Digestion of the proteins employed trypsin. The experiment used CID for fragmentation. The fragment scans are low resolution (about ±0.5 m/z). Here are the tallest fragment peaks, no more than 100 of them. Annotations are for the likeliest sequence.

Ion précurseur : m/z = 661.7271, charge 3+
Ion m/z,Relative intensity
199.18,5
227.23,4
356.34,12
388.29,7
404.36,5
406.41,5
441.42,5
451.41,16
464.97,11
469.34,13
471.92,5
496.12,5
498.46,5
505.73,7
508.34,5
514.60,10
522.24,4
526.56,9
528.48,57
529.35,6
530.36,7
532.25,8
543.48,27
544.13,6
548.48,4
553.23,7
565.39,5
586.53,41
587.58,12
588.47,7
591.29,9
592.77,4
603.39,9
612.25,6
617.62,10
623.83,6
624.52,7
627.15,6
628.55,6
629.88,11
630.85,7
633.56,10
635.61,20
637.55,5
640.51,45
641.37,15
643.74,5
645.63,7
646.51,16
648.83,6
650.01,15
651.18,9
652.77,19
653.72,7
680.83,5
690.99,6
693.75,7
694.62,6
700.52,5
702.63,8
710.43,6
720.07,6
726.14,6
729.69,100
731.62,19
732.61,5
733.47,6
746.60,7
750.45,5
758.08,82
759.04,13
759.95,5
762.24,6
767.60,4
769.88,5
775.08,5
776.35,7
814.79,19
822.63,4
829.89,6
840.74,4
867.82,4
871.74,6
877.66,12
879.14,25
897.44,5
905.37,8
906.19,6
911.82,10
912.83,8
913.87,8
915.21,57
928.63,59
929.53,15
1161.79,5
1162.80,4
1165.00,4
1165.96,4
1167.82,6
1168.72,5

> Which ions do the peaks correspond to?
m/z 227.23: b2
m/z 356.34: b3
m/z 404.36: y3
m/z 451.41: b4-H2O
m/z 464.97: y8++
m/z 469.34: b4
m/z 526.56: b5
m/z 528.48: b7++
m/z 532.25: y4
m/z 543.48: y12+++
m/z 586.53: y13+++
m/z 603.39: y5
m/z 702.63: y6
m/z 729.69: y10++
m/z 758.08: y11++
m/z 814.79: y12++
m/z 879.14: y13++
m/z 928.63: y8
m/z 929.53: y8 iso1

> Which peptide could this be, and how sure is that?
LLELGPK[TMTpro]PEVAQQTR
How sure: confident, 99%

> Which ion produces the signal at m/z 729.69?
Ion y10++ is the peak at m/z 729.69: the last 10 residues (PKPEVAQQTR), charge 2+.

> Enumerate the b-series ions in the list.
b2, b3, b4, b5 and b7.

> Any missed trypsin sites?
Missed cleavages: none.